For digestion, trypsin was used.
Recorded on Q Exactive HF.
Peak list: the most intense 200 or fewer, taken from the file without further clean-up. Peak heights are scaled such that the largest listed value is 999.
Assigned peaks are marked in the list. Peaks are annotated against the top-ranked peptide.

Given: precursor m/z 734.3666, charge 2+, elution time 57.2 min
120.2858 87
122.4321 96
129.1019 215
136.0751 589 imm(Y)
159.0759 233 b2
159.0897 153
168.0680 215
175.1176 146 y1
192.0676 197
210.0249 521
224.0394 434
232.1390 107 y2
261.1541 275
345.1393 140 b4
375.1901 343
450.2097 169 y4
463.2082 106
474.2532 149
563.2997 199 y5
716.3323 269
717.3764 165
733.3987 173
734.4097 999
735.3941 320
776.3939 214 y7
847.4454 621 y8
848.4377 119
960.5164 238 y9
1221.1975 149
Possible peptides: {"SAADYIANVLSMGR": "99%"}
Molecular formula: C62H102N18O21S | Share of listed intensity explained: 35% | Cleavages seen: 9 of 13 | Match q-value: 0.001 | Neutral mass: 1466.719 Da | Residues the ladder does not order: S1-A2, A3-D4, N8-V9, S11-M12